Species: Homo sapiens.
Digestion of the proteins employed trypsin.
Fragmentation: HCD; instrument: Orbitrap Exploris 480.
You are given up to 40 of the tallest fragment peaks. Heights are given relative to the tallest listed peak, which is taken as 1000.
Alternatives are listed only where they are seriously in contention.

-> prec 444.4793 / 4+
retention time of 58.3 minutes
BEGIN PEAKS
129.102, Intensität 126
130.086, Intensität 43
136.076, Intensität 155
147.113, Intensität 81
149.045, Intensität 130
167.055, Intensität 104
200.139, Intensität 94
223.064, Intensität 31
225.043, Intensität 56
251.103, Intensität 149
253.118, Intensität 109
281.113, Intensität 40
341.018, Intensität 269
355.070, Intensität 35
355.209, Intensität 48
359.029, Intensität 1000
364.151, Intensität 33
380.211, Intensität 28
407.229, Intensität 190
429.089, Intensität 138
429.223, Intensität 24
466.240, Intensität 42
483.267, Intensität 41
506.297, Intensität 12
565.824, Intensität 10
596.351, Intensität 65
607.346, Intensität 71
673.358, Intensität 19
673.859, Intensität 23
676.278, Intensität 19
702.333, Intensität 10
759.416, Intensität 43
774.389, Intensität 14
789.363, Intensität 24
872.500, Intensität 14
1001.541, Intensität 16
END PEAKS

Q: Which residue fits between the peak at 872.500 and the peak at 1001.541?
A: The peaks are 129.041 apart, matching glutamate (E) with residue mass 129.043.

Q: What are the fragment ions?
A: [(129.102, "y(1)-H2O"), (130.086, "y(1)-NH3"), (136.076, "imm. Y"), (147.113, "y(1)"), (200.139, "a(2)"), (355.209, "y(3)"), (380.211, "y(6)(2+)"), (466.240, "y(4)-NH3"), (483.267, "y(4)"), (596.351, "y(5)"), (673.358, "y(11)(2+)"), (673.859, "y(11)(2+) iso1"), (702.333, "b(12)-NH3(2+)"), (759.416, "y(6)"), (774.389, "y(13)(2+)"), (872.500, "y(7)"), (1001.541, "y(8)")]

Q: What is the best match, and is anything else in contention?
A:
- NLSDSEKELYIQHAK	99%